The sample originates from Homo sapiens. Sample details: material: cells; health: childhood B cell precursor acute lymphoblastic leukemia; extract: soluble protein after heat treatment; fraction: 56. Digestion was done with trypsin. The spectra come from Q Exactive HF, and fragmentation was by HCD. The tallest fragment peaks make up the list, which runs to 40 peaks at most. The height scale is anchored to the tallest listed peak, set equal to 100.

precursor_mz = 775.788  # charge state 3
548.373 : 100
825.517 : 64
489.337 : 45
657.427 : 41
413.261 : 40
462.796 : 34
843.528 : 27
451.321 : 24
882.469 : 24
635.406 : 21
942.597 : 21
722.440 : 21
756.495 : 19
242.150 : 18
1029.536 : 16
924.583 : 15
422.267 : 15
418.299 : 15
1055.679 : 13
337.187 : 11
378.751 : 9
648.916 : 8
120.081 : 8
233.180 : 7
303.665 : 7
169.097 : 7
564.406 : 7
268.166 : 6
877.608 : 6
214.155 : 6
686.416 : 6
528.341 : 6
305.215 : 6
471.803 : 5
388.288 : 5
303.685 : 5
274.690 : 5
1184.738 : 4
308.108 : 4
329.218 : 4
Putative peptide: (tmtpro)-LAPAVSVLQLFC(cam)SSPK(tmtpro) [99%]
Intensity explained: 74% | Bonds covered: 13 of 15 | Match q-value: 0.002 | Termini: one end was not made by the enzyme
Annotation: 451.32 y1 | 548.37 y2 | 274.69 y2^2+ | 635.41 y3 | 722.44 y4 | 882.47 y5 | 1029.54 y6 | 418.30 b1 | 489.34 b2 | 657.43 b4 | 756.50 b5 | 843.53 b6 | 942.60 b7 | 1055.68 b8 | 825.52 b6-18 | 924.58 b7-18 | 169.10 int. AP | 214.16 int. LQ-28 | 242.15 int. LQ | 268.17 int. PAV | 308.11 int. FC(cam) | 120.08 immonium F | 305.22 intact tag